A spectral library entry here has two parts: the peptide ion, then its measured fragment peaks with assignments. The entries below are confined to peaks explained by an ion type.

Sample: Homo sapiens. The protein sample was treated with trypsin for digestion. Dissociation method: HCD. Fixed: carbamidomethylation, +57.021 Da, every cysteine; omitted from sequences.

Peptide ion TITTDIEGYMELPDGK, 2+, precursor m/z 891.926
102.055 7 Imm-E
129.102 41 y1-H2O
130.087 15 y1-NH3
136.076 47 Imm-Y
147.114 19 y1
185.092 20 internal-PD-CO
187.145 100 a2
197.130 14 b2-H2O
204.135 31 y2
213.088 7 internal-PD
215.140 41 b2
261.091 8 internal-ME
300.120 17 internal-TTD-H2O
318.131 21 internal-TTD
319.164 7 y3
374.173 8 internal-MEL
398.204 7 y4-H2O
416.215 88 y4
514.250 7 b5-H2O
529.299 20 y5
658.346 8 y6
789.381 7 y7
1009.468 8 y9
Confidence: almost certain, 99%

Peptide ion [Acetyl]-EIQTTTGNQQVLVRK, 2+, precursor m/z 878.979
101.071 26 Imm-Q
144.065 16 a1
212.102 8 internal-QT-H2O
230.114 9 internal-QT
257.149 34 a2
267.134 22 b2-H2O
285.144 23 b2
303.212 22 y2
395.195 12 b3-H2O
413.206 18 b3
515.366 20 y4
597.292 13 b5-H2O
1041.614 50 y9
1142.665 51 y10
1243.710 48 y11
1344.758 100 y12
Confidence: almost certain, 99%